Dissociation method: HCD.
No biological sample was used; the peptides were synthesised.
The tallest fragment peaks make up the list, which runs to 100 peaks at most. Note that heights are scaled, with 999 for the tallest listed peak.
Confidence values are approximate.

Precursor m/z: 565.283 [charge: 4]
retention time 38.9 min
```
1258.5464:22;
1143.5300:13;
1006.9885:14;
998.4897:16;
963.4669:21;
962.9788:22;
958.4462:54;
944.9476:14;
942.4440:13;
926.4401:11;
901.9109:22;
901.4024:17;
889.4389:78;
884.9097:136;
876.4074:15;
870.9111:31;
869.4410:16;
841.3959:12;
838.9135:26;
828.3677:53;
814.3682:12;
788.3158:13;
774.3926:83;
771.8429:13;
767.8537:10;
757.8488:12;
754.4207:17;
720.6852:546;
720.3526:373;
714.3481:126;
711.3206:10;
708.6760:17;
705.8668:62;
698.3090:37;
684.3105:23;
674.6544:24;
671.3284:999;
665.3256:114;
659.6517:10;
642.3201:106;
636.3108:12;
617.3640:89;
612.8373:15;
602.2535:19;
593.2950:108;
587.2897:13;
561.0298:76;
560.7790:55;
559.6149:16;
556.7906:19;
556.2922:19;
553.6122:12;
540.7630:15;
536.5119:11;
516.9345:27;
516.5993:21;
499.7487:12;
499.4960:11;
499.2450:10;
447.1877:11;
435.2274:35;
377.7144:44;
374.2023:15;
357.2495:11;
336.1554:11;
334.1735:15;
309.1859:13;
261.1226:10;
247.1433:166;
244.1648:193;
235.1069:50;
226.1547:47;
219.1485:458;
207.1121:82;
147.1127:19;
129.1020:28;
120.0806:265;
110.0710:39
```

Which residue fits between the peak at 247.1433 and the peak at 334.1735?
Gap: 87.0302 | Match: serine (S) | Residue mass: 87.0320

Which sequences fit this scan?
VFSFTEHGELLEDHPYIPK
Estimated probability: 99%

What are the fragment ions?
110.0710: H immonium, 120.0806: F immonium, 129.1020: y1-H2O, 147.1127: y1, 207.1121: internal FS-CO, 219.1485: a2, 226.1547: y2-H2O, 235.1069: internal FS, 244.1648: y2, 247.1433: b2, 261.1226: internal PY, 309.1859: y5(2+), 334.1735: b3, 336.1554: internal SFT, 357.2495: y3, 377.7144: y6(2+), 435.2274: y7(2+), 499.7487: y8(2+), 516.5993: y13(3+), 516.9345: y13(3+) isotope, 556.2922: y9(2+), 556.7906: y9(2+) isotope, 559.6149: y14(3+), 560.7790: precursor-H2O(4+), 561.0298: precursor-NH3(4+), 593.2950: y15(3+), 612.8373: y10(2+), 617.3640: y5, 642.3201: y16(3+), 671.3284: y17(3+), 705.8668: y12(2+), 720.3526: y18(3+), 720.6852: y18(3+) isotope, 754.4207: y6, 774.3926: y13(2+), 838.9135: y14(2+), 869.4410: y7, 889.4389: y15(2+), 962.9788: y16(2+), 998.4897: y8

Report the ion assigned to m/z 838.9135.
Peak at m/z 838.9135, assigned y14(2+): the last 14 residues (EHGELLEDHPYIPK), charge 2+.

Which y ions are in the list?
y1, y2, y3, y5, y6, y7, y8, y9, y10, y12, y13, y14, y15, y16, y17 and y18.

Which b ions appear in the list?
b2 and b3.